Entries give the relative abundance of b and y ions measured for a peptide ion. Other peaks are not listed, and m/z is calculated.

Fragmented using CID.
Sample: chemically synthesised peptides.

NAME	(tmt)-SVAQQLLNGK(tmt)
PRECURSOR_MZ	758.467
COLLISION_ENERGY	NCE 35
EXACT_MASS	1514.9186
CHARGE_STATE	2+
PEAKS
{"mz": 317.202, "i": 36.0} = b1
{"mz": 376.276, "i": 20.0} = y1
{"mz": 387.258, "i": 2.0} = y5^2
{"mz": 416.271, "i": 48.0} = b2
{"mz": 433.297, "i": 61.0} = y2
{"mz": 487.308, "i": 50.0} = b3
{"mz": 547.340, "i": 97.0} = y3
{"mz": 600.369, "i": 2.0} = y9^2
{"mz": 615.366, "i": 59.0} = b4
{"mz": 660.424, "i": 100.0} = y4
{"mz": 743.425, "i": 78.0} = b5
{"mz": 773.508, "i": 62.0} = y5
{"mz": 856.509, "i": 90.0} = b6
{"mz": 901.567, "i": 45.0} = y6
{"mz": 969.593, "i": 67.0} = b7
{"mz": 1029.625, "i": 41.0} = y7
{"mz": 1083.636, "i": 47.0} = b8
{"mz": 1100.662, "i": 72.0} = y8
{"mz": 1140.657, "i": 13.0} = b9
{"mz": 1199.731, "i": 26.0} = y9
END

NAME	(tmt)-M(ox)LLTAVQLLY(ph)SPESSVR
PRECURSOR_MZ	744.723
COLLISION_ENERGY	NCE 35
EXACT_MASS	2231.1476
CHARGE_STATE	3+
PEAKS
{"mz": 274.187, "i": 1.5} = y2
{"mz": 361.219, "i": 3.0} = y3
{"mz": 377.206, "i": 9.0} = b1
{"mz": 448.251, "i": 7.5} = y4
{"mz": 490.290, "i": 4.5} = b2
{"mz": 502.708, "i": 4.5} = y8^2
{"mz": 559.250, "i": 28.4} = y9^2
{"mz": 577.294, "i": 3.0} = y5
{"mz": 603.374, "i": 14.9} = b3
{"mz": 615.792, "i": 53.8} = y10^2
{"mz": 674.347, "i": 35.8} = y6
{"mz": 679.821, "i": 11.9} = y11^2
{"mz": 704.421, "i": 17.9} = b4
{"mz": 729.355, "i": 32.8} = y12^2
{"mz": 761.379, "i": 73.1} = y7
{"mz": 764.874, "i": 3.0} = y13^2
{"mz": 775.459, "i": 23.9} = b5
{"mz": 815.398, "i": 3.0} = y14^2
{"mz": 871.940, "i": 4.5} = y15^2
{"mz": 874.527, "i": 25.4} = b6
{"mz": 928.482, "i": 7.5} = y16^2
{"mz": 1002.586, "i": 40.3} = b7
{"mz": 1004.408, "i": 100.0} = y8
{"mz": 1115.670, "i": 25.4} = b8
{"mz": 1117.493, "i": 38.8} = y9
{"mz": 1228.754, "i": 3.0} = b9
{"mz": 1230.577, "i": 7.5} = y10
{"mz": 1471.783, "i": 3.0} = b10
END

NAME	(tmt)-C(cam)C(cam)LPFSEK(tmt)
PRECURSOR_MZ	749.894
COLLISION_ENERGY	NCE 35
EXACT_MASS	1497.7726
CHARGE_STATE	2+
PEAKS
{"mz": 376.276, "i": 18.0} = y1
{"mz": 390.201, "i": 13.0} = b1
{"mz": 505.318, "i": 6.0} = y2
{"mz": 550.232, "i": 36.0} = b2
{"mz": 592.350, "i": 15.0} = y3
{"mz": 663.316, "i": 48.0} = b3
{"mz": 739.419, "i": 4.0} = y4
{"mz": 760.368, "i": 1.0} = b4
{"mz": 836.472, "i": 100.0} = y5
{"mz": 907.437, "i": 9.0} = b5
{"mz": 949.556, "i": 16.0} = y6
{"mz": 994.469, "i": 5.0} = b6
{"mz": 1109.586, "i": 15.0} = y7
{"mz": 1123.511, "i": 14.0} = b7
END

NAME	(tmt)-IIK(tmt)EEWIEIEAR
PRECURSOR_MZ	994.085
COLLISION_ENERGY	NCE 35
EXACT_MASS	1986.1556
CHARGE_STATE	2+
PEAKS
{"mz": 343.254, "i": 14.0} = b1
{"mz": 375.199, "i": 5.0} = y3
{"mz": 456.338, "i": 8.0} = b2
{"mz": 488.283, "i": 33.0} = y4
{"mz": 523.269, "i": 2.0} = y8^2
{"mz": 617.325, "i": 15.0} = y5
{"mz": 629.384, "i": 16.0} = b6^2
{"mz": 685.926, "i": 14.0} = b7^2
{"mz": 730.409, "i": 16.0} = y6
{"mz": 750.447, "i": 31.0} = b8^2
{"mz": 766.420, "i": 19.0} = y10^2
{"mz": 806.989, "i": 33.0} = b9^2
{"mz": 813.596, "i": 25.0} = b3
{"mz": 822.962, "i": 26.0} = y11^2
{"mz": 871.511, "i": 43.0} = b10^2
{"mz": 907.029, "i": 21.0} = b11^2
{"mz": 916.489, "i": 100.0} = y7
{"mz": 942.639, "i": 32.0} = b4
{"mz": 1045.531, "i": 28.0} = y8
{"mz": 1071.681, "i": 43.0} = b5
{"mz": 1174.574, "i": 25.0} = y9
{"mz": 1257.761, "i": 17.0} = b6
{"mz": 1370.845, "i": 22.0} = b7
{"mz": 1499.887, "i": 55.0} = b8
{"mz": 1531.832, "i": 23.0} = y10
{"mz": 1612.971, "i": 20.0} = b9
{"mz": 1644.916, "i": 30.0} = y11
{"mz": 1742.014, "i": 66.0} = b10
{"mz": 1813.051, "i": 27.0} = b11
END

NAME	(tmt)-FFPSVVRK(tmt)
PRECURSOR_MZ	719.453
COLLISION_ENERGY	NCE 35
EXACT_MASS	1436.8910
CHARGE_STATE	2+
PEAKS
{"mz": 376.276, "i": 40.0} = y1
{"mz": 377.239, "i": 51.0} = b1
{"mz": 457.803, "i": 8.0} = y6^2
{"mz": 524.307, "i": 67.0} = b2
{"mz": 531.337, "i": 23.0} = y7^2
{"mz": 532.377, "i": 8.0} = y2
{"mz": 621.360, "i": 4.0} = b3
{"mz": 631.445, "i": 15.0} = y3
{"mz": 708.392, "i": 11.0} = b4
{"mz": 730.514, "i": 4.0} = y4
{"mz": 807.460, "i": 8.0} = b5
{"mz": 817.546, "i": 5.0} = y5
{"mz": 906.529, "i": 17.0} = b6
{"mz": 914.598, "i": 100.0} = y6
{"mz": 1061.667, "i": 64.0} = y7
{"mz": 1062.630, "i": 55.0} = b7
END

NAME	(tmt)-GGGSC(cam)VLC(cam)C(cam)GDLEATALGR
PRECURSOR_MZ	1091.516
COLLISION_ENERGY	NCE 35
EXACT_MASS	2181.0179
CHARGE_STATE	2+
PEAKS
{"mz": 344.213, "i": 1.0} = b2
{"mz": 345.224, "i": 2.0} = y3
{"mz": 401.235, "i": 4.0} = b3
{"mz": 416.262, "i": 3.0} = y4
{"mz": 473.254, "i": 4.0} = y9^2
{"mz": 488.267, "i": 9.0} = b4
{"mz": 501.764, "i": 1.0} = y10^2
{"mz": 517.309, "i": 7.0} = y5
{"mz": 588.346, "i": 32.0} = y6
{"mz": 648.297, "i": 20.0} = b5
{"mz": 717.389, "i": 7.0} = y7
{"mz": 718.337, "i": 3.0} = y13^2
{"mz": 747.366, "i": 32.0} = b6
{"mz": 830.473, "i": 100.0} = y8
{"mz": 847.887, "i": 2.0} = y15^2
{"mz": 860.450, "i": 36.0} = b7
{"mz": 891.403, "i": 3.0} = y16^2
{"mz": 919.913, "i": 6.0} = y17^2
{"mz": 945.500, "i": 5.0} = y9
{"mz": 1002.521, "i": 15.0} = y10
{"mz": 1020.480, "i": 19.0} = b8
{"mz": 1162.552, "i": 16.0} = y11
{"mz": 1180.511, "i": 9.0} = b9
{"mz": 1237.532, "i": 2.0} = b10
{"mz": 1322.583, "i": 24.0} = y12
{"mz": 1352.559, "i": 83.0} = b11
{"mz": 1435.667, "i": 20.0} = y13
{"mz": 1465.644, "i": 8.0} = b12
{"mz": 1534.735, "i": 10.0} = y14
{"mz": 1594.686, "i": 28.0} = b13
{"mz": 1665.723, "i": 5.0} = b14
{"mz": 1694.766, "i": 5.0} = y15
{"mz": 1766.771, "i": 6.0} = b15
{"mz": 1837.808, "i": 4.0} = b16
{"mz": 1838.819, "i": 9.0} = y17
{"mz": 1895.841, "i": 4.0} = y18
{"mz": 1950.892, "i": 1.0} = b17
END

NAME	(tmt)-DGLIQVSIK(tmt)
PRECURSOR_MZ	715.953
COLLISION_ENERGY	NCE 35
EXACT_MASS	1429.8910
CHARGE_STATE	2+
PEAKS
{"mz": 345.197, "i": 74.0} = b1
{"mz": 376.276, "i": 23.0} = y1
{"mz": 402.219, "i": 3.0} = b2
{"mz": 489.360, "i": 10.0} = y2
{"mz": 515.303, "i": 10.0} = b3
{"mz": 576.392, "i": 23.0} = y3
{"mz": 628.387, "i": 19.0} = b4
{"mz": 675.460, "i": 13.0} = y4
{"mz": 756.445, "i": 13.0} = b5
{"mz": 803.519, "i": 15.0} = y5
{"mz": 855.514, "i": 12.0} = b6
{"mz": 916.603, "i": 9.0} = y6
{"mz": 942.546, "i": 7.0} = b7
{"mz": 1029.687, "i": 3.0} = y7
{"mz": 1055.630, "i": 7.0} = b8
{"mz": 1086.708, "i": 100.0} = y8
END

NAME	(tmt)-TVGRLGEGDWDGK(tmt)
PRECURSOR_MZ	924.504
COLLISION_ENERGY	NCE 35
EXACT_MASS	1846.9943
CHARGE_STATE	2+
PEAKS
{"mz": 331.218, "i": 1.0} = b1
{"mz": 376.276, "i": 5.0} = y1
{"mz": 430.286, "i": 2.0} = b2
{"mz": 433.297, "i": 91.0} = y2
{"mz": 487.308, "i": 1.0} = b3
{"mz": 548.324, "i": 4.0} = y3
{"mz": 557.806, "i": 9.0} = b9^2
{"mz": 643.409, "i": 6.0} = b4
{"mz": 681.354, "i": 1.0} = y10^2
{"mz": 708.359, "i": 27.0} = b11^2
{"mz": 709.865, "i": 3.0} = y11^2
{"mz": 734.403, "i": 73.0} = y4
{"mz": 736.870, "i": 2.0} = b12^2
{"mz": 756.493, "i": 2.0} = b5
{"mz": 759.399, "i": 4.0} = y12^2
{"mz": 813.514, "i": 4.0} = b6
{"mz": 849.430, "i": 3.0} = y5
{"mz": 906.452, "i": 35.0} = y6
{"mz": 942.557, "i": 22.0} = b7
{"mz": 999.578, "i": 3.0} = b8
{"mz": 1035.495, "i": 2.0} = y7
{"mz": 1092.516, "i": 5.0} = y8
{"mz": 1114.605, "i": 100.0} = b9
{"mz": 1205.600, "i": 7.0} = y9
{"mz": 1300.685, "i": 3.0} = b10
{"mz": 1415.712, "i": 87.0} = b11
{"mz": 1418.723, "i": 3.0} = y11
{"mz": 1472.733, "i": 3.0} = b12
END

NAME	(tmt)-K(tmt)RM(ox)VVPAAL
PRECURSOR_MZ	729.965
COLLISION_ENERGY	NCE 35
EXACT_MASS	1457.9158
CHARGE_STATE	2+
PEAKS
{"mz": 371.229, "i": 30.0} = y4
{"mz": 436.755, "i": 13.0} = y8^2
{"mz": 470.297, "i": 4.0} = y5
{"mz": 495.320, "i": 16.0} = b4^2
{"mz": 544.854, "i": 100.0} = b5^2
{"mz": 587.428, "i": 7.0} = b1
{"mz": 593.381, "i": 6.0} = b6^2
{"mz": 628.899, "i": 39.0} = b7^2
{"mz": 664.418, "i": 43.0} = b8^2
{"mz": 716.401, "i": 1.0} = y7
{"mz": 743.529, "i": 6.0} = b2
{"mz": 872.502, "i": 3.0} = y8
{"mz": 989.633, "i": 4.0} = b4
{"mz": 1088.701, "i": 34.0} = b5
END

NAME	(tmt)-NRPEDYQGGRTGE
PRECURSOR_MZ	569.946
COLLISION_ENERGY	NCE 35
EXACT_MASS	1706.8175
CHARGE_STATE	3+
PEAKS
{"mz": 205.082, "i": 2.0} = y2
{"mz": 250.661, "i": 8.0} = b2^2
{"mz": 299.187, "i": 2.0} = b3^2
{"mz": 306.130, "i": 2.0} = y3
{"mz": 344.213, "i": 3.0} = b1
{"mz": 363.708, "i": 22.0} = b4^2
{"mz": 421.222, "i": 100.0} = b5^2
{"mz": 462.231, "i": 2.0} = y4
{"mz": 491.715, "i": 2.0} = y9^2
{"mz": 500.314, "i": 5.0} = b2
{"mz": 502.754, "i": 9.0} = b6^2
{"mz": 519.252, "i": 4.0} = y5
{"mz": 556.236, "i": 4.0} = y10^2
{"mz": 576.274, "i": 16.0} = y6
{"mz": 595.294, "i": 9.0} = b8^2
{"mz": 604.763, "i": 3.0} = y11^2
{"mz": 623.804, "i": 15.0} = b9^2
{"mz": 682.813, "i": 4.0} = y12^2
{"mz": 701.855, "i": 1.0} = b10^2
{"mz": 704.332, "i": 12.0} = y7
{"mz": 726.410, "i": 2.0} = b4
{"mz": 752.379, "i": 1.0} = b11^2
{"mz": 841.437, "i": 2.0} = b5
{"mz": 867.396, "i": 58.0} = y8
{"mz": 982.422, "i": 5.0} = y9
END

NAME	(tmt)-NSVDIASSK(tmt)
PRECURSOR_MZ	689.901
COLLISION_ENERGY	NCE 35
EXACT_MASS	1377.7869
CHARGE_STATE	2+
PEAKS
{"mz": 344.213, "i": 11.0} = b1
{"mz": 367.734, "i": 1.0} = y5^2
{"mz": 376.276, "i": 28.0} = y1
{"mz": 431.245, "i": 15.0} = b2
{"mz": 463.308, "i": 14.0} = y2
{"mz": 474.782, "i": 4.0} = y7^2
{"mz": 518.298, "i": 2.0} = y8^2
{"mz": 530.314, "i": 17.0} = b3
{"mz": 550.340, "i": 21.0} = y3
{"mz": 621.377, "i": 35.0} = y4
{"mz": 645.341, "i": 100.0} = b4
{"mz": 734.461, "i": 78.0} = y5
{"mz": 758.425, "i": 20.0} = b5
{"mz": 829.462, "i": 17.0} = b6
{"mz": 849.488, "i": 30.0} = y6
{"mz": 916.494, "i": 8.0} = b7
{"mz": 948.556, "i": 12.0} = y7
{"mz": 1003.526, "i": 6.0} = b8
{"mz": 1035.588, "i": 13.0} = y8
END

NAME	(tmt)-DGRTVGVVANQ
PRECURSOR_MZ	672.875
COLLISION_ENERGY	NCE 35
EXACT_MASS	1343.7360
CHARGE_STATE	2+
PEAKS
{"mz": 261.119, "i": 7.1} = y2
{"mz": 345.197, "i": 21.4} = b1
{"mz": 408.232, "i": 7.1} = b6^2
{"mz": 457.766, "i": 17.9} = b7^2
{"mz": 507.301, "i": 21.4} = b8^2
{"mz": 530.293, "i": 3.6} = y5
{"mz": 542.819, "i": 17.9} = b9^2
{"mz": 558.320, "i": 7.1} = b3
{"mz": 587.315, "i": 3.6} = y6
{"mz": 599.841, "i": 100.0} = b10^2
{"mz": 758.436, "i": 3.6} = b5
{"mz": 815.457, "i": 3.6} = b6
{"mz": 914.526, "i": 7.1} = b7
{"mz": 1000.553, "i": 21.4} = y10
{"mz": 1013.594, "i": 10.7} = b8
{"mz": 1084.631, "i": 14.3} = b9
{"mz": 1198.674, "i": 3.6} = b10
END

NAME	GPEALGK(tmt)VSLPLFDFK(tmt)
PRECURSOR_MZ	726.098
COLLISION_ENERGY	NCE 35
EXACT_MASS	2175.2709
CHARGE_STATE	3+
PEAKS
{"mz": 284.124, "i": 2.0} = b3
{"mz": 355.161, "i": 1.0} = b4
{"mz": 376.276, "i": 17.0} = y1
{"mz": 393.223, "i": 1.0} = y4^2
{"mz": 441.766, "i": 4.0} = b7^2
{"mz": 449.765, "i": 3.0} = y5^2
{"mz": 468.245, "i": 4.0} = b5
{"mz": 491.300, "i": 14.0} = b8^2
{"mz": 498.292, "i": 41.0} = y6^2
{"mz": 523.344, "i": 19.0} = y2
{"mz": 525.267, "i": 8.0} = b6
{"mz": 534.816, "i": 12.0} = b9^2
{"mz": 554.834, "i": 5.0} = y7^2
{"mz": 591.358, "i": 51.0} = b10^2
{"mz": 598.350, "i": 4.0} = y8^2
{"mz": 638.371, "i": 20.0} = y3
{"mz": 639.885, "i": 12.0} = b11^2
{"mz": 647.884, "i": 2.0} = y9^2
{"mz": 696.427, "i": 14.0} = b12^2
{"mz": 769.961, "i": 5.0} = b13^2
{"mz": 785.440, "i": 27.0} = y4
{"mz": 826.513, "i": 3.0} = y10^2
{"mz": 827.474, "i": 12.0} = b14^2
{"mz": 855.024, "i": 24.0} = y11^2
{"mz": 882.525, "i": 5.0} = b7
{"mz": 898.524, "i": 7.0} = y5
{"mz": 901.008, "i": 8.0} = b15^2
{"mz": 911.566, "i": 8.0} = y12^2
{"mz": 947.084, "i": 5.0} = y13^2
{"mz": 981.593, "i": 7.0} = b8
{"mz": 995.576, "i": 100.0} = y6
{"mz": 1011.606, "i": 17.0} = y14^2
{"mz": 1068.625, "i": 3.0} = b9
{"mz": 1108.660, "i": 9.0} = y7
{"mz": 1181.709, "i": 18.0} = b10
{"mz": 1195.692, "i": 10.0} = y8
{"mz": 1294.761, "i": 7.0} = y9
END